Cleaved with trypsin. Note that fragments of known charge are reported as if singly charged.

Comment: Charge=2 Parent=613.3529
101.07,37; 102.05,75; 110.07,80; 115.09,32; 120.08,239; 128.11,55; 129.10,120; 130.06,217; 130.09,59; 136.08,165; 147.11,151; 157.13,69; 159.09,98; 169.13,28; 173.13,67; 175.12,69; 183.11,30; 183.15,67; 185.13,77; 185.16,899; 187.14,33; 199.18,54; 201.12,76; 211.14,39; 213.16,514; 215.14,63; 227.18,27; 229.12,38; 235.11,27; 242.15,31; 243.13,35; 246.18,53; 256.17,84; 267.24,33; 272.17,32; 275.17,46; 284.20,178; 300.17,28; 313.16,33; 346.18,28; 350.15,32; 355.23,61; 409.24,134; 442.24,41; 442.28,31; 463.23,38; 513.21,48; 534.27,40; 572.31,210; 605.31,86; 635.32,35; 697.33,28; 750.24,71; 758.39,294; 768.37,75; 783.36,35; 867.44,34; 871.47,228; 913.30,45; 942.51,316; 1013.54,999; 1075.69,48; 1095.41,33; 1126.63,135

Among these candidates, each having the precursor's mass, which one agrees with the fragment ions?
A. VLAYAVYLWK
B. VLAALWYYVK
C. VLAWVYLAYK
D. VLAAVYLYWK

VLAALWYYVK, labeled B. b and y ions matched in the spectrum: 6 for A, 12 for B, 6 for C and 8 for D.

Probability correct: 0.99
Assigned peaks: y1-18 at 129.10, y1-17 at 130.09, immonium Y at 136.08, y1 at 147.11, int. LA-28 at 157.13, immonium W at 159.09, int. LA at 185.13, a2 at 185.16, b2 at 213.16, y2 at 246.18, int. LAA at 256.17, int. LW-28 at 272.17, b3 at 284.20, int. LW at 300.17, int. WY at 350.15, b4 at 355.23, y3 at 409.24, int. AALW at 442.24, int. LWY at 463.23, int. WYY at 513.21, int. ALWY at 534.27, y4 at 572.31, y5 at 758.39, y6 at 871.47, y7 at 942.51, y8 at 1013.54, y9 at 1126.63